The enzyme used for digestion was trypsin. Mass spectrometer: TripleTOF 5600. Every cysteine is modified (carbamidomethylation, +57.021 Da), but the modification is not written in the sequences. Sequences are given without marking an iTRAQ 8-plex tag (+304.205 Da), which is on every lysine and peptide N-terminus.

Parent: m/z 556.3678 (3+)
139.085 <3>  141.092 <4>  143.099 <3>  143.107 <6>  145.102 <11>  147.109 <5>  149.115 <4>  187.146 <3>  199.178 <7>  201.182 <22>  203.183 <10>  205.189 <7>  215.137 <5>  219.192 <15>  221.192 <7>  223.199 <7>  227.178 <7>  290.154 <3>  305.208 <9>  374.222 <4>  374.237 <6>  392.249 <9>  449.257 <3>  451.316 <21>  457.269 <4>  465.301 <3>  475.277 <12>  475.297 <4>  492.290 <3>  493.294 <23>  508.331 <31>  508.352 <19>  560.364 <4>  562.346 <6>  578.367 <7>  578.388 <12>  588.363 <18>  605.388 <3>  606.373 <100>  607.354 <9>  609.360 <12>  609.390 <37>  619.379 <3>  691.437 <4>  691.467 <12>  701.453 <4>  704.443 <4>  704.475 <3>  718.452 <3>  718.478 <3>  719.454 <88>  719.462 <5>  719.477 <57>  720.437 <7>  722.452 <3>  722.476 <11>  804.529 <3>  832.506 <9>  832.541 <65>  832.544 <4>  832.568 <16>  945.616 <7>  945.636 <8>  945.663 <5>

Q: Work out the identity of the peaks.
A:
* 392.249 = b1
* 451.316 = y1
* 465.301 = a2
* 475.277 = b2-H2O
* 493.294 = b2
* 508.331 = y2
* 578.388 = a3
* 588.363 = b3-H2O
* 606.373 = b3
* 609.390 = y3
* 691.467 = a4
* 701.453 = b4-H2O
* 719.462 = b4
* 722.476 = y4
* 832.544 = b5
* 945.636 = b6

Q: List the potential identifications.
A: STLLLLLTGK - secure

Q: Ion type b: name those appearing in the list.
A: b1, b2, b3, b4, b5 and b6.